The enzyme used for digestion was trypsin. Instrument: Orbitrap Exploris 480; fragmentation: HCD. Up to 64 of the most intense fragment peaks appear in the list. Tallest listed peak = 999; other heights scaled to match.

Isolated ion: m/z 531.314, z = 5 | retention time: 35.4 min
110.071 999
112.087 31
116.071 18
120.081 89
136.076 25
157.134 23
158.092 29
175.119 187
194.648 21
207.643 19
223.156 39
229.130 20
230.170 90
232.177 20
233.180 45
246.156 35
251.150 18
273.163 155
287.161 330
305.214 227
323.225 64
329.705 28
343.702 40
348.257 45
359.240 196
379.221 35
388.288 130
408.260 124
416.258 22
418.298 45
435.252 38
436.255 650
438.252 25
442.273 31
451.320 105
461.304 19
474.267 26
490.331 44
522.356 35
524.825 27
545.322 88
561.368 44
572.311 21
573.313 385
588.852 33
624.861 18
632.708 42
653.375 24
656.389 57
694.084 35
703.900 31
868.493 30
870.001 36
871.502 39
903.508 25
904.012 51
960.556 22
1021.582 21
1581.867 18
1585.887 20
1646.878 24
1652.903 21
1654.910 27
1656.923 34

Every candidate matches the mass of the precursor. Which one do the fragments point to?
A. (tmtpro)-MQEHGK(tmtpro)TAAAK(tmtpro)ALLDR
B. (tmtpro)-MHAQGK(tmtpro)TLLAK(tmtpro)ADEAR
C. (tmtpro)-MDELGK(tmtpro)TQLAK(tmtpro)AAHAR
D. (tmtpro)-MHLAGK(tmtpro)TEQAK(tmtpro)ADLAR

D, sequence (tmtpro)-MHLAGK(tmtpro)TEQAK(tmtpro)ADLAR. Matched b and y ions stand at 3 for A, 6 for B, 3 for C and 17 for D.

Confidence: high, 99%
Fragment assignments:
110.071  imm. H
112.087  imm. R-NH3
158.092  y1-NH3
175.119  y1
223.156  int. HL-CO
229.130  y2-NH3
246.156  y2
251.150  int. HL
287.161  b2++
305.214  cleaved tag
343.702  b3++
359.240  y3
379.221  b4++
408.260  a1
416.258  b6+++
436.255  b1
474.267  y4
490.331  int. GK(tmtpro)
524.825  y7++
545.322  a2
561.368  int. AGK(tmtpro)
573.313  b2
588.852  y8++
632.708  y12+++
653.375  y9++
656.389  y13+++
694.084  y14+++
703.900  y10++